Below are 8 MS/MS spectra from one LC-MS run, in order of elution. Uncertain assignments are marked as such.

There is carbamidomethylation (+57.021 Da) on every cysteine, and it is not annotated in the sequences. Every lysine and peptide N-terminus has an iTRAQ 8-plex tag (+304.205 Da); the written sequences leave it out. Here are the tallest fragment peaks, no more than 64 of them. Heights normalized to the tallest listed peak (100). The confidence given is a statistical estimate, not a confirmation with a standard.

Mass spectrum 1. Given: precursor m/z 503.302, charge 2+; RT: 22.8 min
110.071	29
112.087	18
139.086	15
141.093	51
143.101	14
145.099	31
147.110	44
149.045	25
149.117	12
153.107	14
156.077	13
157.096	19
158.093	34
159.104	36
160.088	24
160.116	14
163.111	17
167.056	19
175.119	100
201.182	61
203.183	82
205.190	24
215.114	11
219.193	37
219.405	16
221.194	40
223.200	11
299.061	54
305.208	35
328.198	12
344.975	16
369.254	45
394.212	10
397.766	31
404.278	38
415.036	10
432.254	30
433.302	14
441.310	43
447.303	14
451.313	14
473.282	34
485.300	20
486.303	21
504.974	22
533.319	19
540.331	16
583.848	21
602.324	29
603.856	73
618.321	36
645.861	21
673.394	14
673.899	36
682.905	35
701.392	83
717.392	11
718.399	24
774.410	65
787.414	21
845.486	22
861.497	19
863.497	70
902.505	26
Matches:
1) VEAGGLR 50%
Identified fragments: Imm-R-NH3 (112.087), y1-NH3 (158.093), y1 (175.119), y3-NH3 (328.198), b1 (404.278), y5 (473.282), b2 (533.319), y6 (602.324), b5 (718.399)

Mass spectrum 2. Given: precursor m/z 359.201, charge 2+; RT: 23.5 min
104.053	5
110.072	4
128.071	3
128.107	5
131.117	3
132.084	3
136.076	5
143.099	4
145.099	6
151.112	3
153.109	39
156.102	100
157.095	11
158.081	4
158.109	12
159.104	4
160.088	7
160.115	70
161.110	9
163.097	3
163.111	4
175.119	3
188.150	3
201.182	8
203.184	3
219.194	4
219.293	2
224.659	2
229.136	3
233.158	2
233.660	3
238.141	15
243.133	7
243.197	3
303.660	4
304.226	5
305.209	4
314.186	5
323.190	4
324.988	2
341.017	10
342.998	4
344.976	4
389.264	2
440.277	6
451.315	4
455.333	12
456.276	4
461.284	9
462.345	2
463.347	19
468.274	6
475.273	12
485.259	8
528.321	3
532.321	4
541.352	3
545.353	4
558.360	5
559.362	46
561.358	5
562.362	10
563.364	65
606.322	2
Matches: unknown

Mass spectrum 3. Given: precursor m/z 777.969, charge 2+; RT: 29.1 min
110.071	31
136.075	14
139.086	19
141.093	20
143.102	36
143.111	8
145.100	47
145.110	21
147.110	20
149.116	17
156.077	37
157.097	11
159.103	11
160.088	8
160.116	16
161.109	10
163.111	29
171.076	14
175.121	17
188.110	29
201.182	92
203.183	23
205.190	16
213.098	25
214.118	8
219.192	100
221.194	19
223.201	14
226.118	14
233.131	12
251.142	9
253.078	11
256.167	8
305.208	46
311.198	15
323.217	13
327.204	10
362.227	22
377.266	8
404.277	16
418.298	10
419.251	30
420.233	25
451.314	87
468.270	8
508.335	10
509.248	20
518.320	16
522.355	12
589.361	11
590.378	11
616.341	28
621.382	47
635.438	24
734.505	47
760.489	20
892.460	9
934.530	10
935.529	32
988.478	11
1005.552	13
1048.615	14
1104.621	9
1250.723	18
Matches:
1) NVASSELVK 75%
Identified fragments: whole tag (305.208), b1 (419.251), y1 (451.314), b2 (518.320), b3 (589.361), b6 (892.460), b7 (1005.552), b8 (1104.621)

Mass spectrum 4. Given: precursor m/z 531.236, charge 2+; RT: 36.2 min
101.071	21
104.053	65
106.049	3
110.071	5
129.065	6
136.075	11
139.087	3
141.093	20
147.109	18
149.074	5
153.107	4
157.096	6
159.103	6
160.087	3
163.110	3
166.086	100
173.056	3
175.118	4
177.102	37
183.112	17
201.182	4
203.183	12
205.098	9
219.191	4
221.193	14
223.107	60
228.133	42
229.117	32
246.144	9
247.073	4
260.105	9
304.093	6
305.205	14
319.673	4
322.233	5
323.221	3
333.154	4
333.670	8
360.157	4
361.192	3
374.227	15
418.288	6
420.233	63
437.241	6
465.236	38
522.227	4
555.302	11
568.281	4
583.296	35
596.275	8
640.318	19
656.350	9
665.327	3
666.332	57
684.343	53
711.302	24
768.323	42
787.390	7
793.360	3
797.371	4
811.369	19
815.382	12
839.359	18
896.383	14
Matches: unidentified

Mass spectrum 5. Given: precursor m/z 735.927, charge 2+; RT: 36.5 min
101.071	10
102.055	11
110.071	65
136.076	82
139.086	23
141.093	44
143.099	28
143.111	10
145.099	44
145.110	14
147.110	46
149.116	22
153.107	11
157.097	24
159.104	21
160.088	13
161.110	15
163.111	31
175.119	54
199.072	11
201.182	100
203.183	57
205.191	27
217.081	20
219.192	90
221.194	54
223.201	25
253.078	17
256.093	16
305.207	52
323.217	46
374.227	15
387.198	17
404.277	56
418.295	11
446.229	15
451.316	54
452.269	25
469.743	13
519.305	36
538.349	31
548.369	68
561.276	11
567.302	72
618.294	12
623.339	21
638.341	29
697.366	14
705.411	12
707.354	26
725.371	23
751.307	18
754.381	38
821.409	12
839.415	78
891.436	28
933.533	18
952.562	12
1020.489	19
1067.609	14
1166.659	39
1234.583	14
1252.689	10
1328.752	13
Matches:
1) VDSVLDSK 45%
Identified fragments: b1 (404.277), y1 (451.316), b2 (519.305), y2 (538.349), b4 (705.411), b6 (933.533), y6 (952.562), y7 (1067.609)

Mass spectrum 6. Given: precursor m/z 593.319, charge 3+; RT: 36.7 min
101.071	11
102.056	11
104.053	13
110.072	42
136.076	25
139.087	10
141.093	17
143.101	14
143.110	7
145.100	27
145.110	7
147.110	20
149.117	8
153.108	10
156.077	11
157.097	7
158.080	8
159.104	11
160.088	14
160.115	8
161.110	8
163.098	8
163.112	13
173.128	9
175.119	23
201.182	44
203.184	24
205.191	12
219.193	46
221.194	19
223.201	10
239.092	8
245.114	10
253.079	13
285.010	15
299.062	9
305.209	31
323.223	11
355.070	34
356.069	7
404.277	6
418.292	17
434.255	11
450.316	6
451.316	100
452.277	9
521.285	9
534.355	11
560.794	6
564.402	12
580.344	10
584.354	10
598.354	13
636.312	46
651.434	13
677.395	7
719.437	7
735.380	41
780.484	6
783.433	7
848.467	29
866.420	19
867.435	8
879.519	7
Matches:
1) TDDVLFGQM[Oxidation]K 75%
Identified fragments: Imm-Q (101.071), Imm-M (104.053), whole tag (305.209), y1 (451.316), b2 (521.285), y2-CH4SO (534.355), y2-H2O (580.344), y2 (598.354), b3 (636.312), y4-CH4SO (719.437), b4 (735.380), y4 (783.433), b5 (848.467)

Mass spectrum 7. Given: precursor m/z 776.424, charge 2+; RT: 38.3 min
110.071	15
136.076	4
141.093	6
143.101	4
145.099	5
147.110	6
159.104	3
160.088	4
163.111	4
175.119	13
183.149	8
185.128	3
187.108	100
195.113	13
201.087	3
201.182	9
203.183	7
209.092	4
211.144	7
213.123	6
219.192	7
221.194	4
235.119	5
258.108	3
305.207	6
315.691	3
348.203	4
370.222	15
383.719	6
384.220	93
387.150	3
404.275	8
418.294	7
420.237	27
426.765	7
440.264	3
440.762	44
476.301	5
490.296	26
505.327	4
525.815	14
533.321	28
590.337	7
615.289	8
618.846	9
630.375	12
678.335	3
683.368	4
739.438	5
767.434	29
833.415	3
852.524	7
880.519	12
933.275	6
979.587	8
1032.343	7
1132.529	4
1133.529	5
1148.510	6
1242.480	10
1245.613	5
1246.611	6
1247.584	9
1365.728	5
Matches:
1) DLPHIVAEGEPA 95%
Theoretical neutral mass: 1550.8247 Da
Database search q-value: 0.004
Identified fragments: Imm-H (110.071), LP-CO internal (183.149), y2 (187.108), AE internal (201.087), LP internal (211.144), PH internal (235.119), AEG internal (258.108), LPH internal (348.203), AEGE internal (387.150), b1 (420.237), b6^2 (490.296), a2 (505.327), b7^2 (525.815), b2 (533.321), b8^2 (590.337), b9^2 (618.846), b3 (630.375), b10^2 (683.368), a4 (739.438), b4 (767.434), a5 (852.524), b5 (880.519), b6 (979.587), b10 (1365.728)

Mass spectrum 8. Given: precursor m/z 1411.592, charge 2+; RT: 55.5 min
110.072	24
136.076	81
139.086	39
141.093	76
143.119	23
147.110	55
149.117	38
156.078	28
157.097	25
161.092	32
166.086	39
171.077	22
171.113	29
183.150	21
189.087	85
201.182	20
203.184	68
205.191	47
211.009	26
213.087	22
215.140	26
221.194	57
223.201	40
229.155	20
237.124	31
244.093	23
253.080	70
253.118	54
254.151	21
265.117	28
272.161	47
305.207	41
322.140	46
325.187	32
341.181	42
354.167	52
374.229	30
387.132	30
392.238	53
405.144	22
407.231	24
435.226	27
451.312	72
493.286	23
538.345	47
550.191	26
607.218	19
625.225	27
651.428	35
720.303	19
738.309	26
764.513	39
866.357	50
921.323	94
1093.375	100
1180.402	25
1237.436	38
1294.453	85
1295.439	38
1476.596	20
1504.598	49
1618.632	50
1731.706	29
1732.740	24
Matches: no peptide assigned

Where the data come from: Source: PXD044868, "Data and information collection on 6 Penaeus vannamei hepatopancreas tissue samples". The sample under study is from Penaeus vannamei. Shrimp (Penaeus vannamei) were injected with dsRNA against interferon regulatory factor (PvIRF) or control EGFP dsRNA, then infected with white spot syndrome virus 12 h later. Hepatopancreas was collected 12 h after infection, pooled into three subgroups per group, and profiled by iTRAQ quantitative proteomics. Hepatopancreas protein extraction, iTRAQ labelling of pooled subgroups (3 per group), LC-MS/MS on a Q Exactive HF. Conditions of this sample: material: hepatopancreas; treatment: white spot syndrome virus infection; time: 12 h post infection. Enzyme: trypsin. MS used: Q Exactive HF.